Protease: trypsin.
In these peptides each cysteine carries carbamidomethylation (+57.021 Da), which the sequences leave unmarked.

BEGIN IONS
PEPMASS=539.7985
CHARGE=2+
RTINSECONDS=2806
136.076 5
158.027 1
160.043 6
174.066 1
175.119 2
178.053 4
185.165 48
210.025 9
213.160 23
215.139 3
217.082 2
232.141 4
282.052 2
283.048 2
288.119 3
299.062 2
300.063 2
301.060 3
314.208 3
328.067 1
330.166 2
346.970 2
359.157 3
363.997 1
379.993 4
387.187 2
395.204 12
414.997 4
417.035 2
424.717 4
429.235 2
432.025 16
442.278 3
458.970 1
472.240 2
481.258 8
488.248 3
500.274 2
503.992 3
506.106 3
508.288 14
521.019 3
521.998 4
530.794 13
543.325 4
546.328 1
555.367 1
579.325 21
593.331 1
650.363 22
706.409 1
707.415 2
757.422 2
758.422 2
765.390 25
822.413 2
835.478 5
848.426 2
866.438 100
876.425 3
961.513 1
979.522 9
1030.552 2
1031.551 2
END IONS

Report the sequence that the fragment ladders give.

Given a precursor m/z of 539.7985 and a charge of 2+, the neutral mass equals 1077.582 Da.

From the C-terminus, the y series, with water plus one proton (19.018) as its origin:
y1 175.119: +156.101 = R
y2 232.141: +57.022 = G
y3 395.204: +163.063 = Y
y4 508.288: +113.084 = L/I
y5 579.325: +71.037 = A
y6 650.363: +71.038 = A
y7 765.390: +115.027 = D
y8 866.438: +101.048 = T
y9 979.522: +113.084 = L/I
Interval from the last y ion to the full peptide (MH+): 99.07 = V

b ions read from the N-terminal end; the starting point is a proton (1.007):
b2 213.160: +212.153 = maybe L/I + V; order not shown
b3 314.208: +101.048 = T
b4 429.235: +115.027 = D
b5 500.274: +71.039 = A

The spectrum matches VLTDAAIYGR, whose calculated mass is 1077.582 Da. The ladders do not distinguish L from I.

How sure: 99%
Peak identities: y(1) = 175.119; y(2) = 232.141; y(3) = 395.204; y(4) = 508.288; y(5) = 579.325; y(6) = 650.363; y(7) = 765.390; y(8) = 866.438; y(9) = 979.522; b(2) = 213.160; b(3) = 314.208; b(4) = 429.235; b(5) = 500.274; y(8)-H2O = 848.426; y(8)-H2O^2 = 424.717; y(9)-H2O = 961.513; y(9)-H2O^2 = 481.258; a(2) = 185.165; precursor-H2O^2 = 530.794; internal LT = 215.139; internal TD = 217.082; internal TDA = 288.119; internal LTD = 330.166; internal TDAA = 359.157; Imm-Y = 136.076